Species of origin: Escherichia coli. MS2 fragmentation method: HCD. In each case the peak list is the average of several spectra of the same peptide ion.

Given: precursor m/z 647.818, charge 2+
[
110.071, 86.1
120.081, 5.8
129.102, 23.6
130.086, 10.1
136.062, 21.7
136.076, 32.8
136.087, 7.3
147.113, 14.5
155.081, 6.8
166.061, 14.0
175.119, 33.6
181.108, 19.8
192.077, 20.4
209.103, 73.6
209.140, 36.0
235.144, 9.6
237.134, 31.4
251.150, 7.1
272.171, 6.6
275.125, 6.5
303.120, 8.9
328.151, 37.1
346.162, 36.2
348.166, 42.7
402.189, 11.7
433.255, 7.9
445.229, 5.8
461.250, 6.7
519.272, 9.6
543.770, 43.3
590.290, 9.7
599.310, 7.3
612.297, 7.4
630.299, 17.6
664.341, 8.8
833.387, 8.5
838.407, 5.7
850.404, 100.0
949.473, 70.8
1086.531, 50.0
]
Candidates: {"AHHVGEW[+31.9898]ASLR": "confident, 99%"}
Chemical formula: C56H83N19O17
Calculated monoisotopic mass: 1293.6214 Da
Matched intensity: 67%
Bonds covered: 6 of 10
From protein: Uncharacterized protein YccJ (yccJ, P0AB14)
Species: Escherichia coli
Residues the ladder does not order: G5-E6, W7-L10
Fragment assignments:
175.119,y1
664.341,y5
850.404,y7
949.473,y8
1086.531,y9
543.770,y9^2
612.297,y10^2
209.103,b2
346.162,b3
445.229,b4
328.151,b3-H2O
181.108,a2
209.140,internal HV-CO
237.134,internal HV
275.125,internal HH
110.071,immonium H